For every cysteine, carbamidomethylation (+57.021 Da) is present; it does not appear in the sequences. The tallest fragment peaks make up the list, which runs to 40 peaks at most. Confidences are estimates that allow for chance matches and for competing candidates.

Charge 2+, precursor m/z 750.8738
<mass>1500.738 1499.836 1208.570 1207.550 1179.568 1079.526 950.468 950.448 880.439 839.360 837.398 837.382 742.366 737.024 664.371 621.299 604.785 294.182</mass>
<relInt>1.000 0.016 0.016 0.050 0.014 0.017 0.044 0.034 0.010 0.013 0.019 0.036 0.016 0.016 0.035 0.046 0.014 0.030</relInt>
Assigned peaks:
  294.182 y2
  621.299 b5
  664.371 y5
  742.366 p-NH3(2+)
  837.382 b7
  880.439 y7
  950.448 b8
  1179.568 a10
  1207.550 b10
  1500.738 p
Candidate peptides:
1. VRYSDTDLQEFK (prob. 0.90)
Molecular formula: C66H101N17O23
Calculated mass: 1499.7256 Da
Precursor error: +4.9 ppm
Share of listed intensity explained: 89%
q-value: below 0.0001
Protein's organism: Chryseobacterium nematophagum
Precursor neutral mass: 1499.733 Da

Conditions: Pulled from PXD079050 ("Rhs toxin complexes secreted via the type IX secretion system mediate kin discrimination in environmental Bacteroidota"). Source species: Chryseobacterium nematophagum. Experimental condition: material: culture supernatant (secreted proteins); time: overnight culture; extract: TCA precipitation. Protease used: trypsin. The mass spectrometer was timsTOF HT.